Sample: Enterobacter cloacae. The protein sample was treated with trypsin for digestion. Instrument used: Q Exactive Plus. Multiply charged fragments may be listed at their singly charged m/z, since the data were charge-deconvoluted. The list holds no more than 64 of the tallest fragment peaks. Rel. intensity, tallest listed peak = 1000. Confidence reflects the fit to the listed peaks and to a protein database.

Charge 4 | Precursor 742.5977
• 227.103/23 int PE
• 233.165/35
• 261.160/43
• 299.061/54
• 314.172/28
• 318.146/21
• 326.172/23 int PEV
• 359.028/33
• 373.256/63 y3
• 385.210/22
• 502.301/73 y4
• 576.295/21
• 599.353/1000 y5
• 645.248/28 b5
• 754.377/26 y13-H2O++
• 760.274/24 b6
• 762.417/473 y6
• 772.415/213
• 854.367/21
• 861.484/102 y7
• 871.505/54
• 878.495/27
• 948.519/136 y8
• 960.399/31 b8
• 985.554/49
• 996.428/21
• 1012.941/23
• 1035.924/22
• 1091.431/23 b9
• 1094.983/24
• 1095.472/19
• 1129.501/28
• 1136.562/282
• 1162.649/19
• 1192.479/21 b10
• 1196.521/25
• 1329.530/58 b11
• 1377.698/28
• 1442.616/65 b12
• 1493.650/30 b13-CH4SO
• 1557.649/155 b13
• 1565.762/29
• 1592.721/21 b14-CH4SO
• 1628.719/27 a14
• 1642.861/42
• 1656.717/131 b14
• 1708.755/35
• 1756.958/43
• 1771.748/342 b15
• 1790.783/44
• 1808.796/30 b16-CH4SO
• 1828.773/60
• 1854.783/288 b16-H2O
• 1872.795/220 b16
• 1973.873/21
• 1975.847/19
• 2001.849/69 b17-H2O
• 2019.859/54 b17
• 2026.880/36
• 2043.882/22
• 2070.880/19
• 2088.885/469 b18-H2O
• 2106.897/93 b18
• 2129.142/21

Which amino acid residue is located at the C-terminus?
Arginine, symbol R.

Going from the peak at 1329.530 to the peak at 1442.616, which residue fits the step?
Observed 113.086, residue mass 113.084, matched to leucine or isoleucine (L/I).

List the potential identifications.
SC[Carbamidomethyl]M[Oxidation]HLDTVMTHIDVDTFSVYPEVVR
How sure: near certain, 99%

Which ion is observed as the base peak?
At m/z 599.353: y5, corresponding to the last 5 residues (PEVVR), charge 1+.

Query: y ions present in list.
y3, y4, y5, y6, y7 and y8.